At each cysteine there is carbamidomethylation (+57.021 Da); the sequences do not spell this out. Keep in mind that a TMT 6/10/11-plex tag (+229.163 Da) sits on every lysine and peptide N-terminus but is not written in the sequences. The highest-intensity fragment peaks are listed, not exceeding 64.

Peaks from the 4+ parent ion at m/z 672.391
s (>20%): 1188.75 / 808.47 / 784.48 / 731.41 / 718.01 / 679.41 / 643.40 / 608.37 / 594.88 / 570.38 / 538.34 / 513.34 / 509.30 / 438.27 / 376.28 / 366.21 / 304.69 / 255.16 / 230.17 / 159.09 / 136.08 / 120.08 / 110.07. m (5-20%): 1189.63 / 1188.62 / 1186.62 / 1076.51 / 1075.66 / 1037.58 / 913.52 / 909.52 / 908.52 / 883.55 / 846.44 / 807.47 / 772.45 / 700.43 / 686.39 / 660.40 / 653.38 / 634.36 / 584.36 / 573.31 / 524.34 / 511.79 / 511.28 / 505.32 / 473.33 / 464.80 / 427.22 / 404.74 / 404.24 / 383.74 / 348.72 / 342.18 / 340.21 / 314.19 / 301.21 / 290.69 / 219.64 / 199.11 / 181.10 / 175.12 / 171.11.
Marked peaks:
y1: 376.28
y2: 505.32
y3: 634.36
y4: 731.41
y4++: 366.21
y5: 846.44
b5++: 464.80
b6: 1075.66
b6++: 538.34
b7: 1188.75
b7++: 594.88
b8++: 643.40
internal PPF: 342.18
internal PTLD: 427.22
immonium F: 120.08
whole tag: 230.17
ID: KANVGFLPPFPTLDPEEK [98%]
PTMs: only the fixed ones | Elemental formula: C118[13C]12H203N24[15N]3O33 | Calculated monoisotopic mass: 2685.5350 Da | Matched intensity: 39% | Taxon: Mus musculus | Order not shown by the fragments: K1-G5, P9-L13
Likely also present: AHAVAQVDAWQQLQTFFHK [z=4] - b2 438.27, b3 509.30, y2 513.34, b4 608.37, y3 660.40, b5 679.41, b6 807.47, y5 908.52

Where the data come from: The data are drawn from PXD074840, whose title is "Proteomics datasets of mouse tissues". Sample source (organism): Mus musculus. Experimental condition: strain: C57BL/6N; sex: male and female mixed in TMT set. Enzyme used for proteolysis: trypsin. Instrument: Orbitrap Exploris 240; fragmentation: HCD.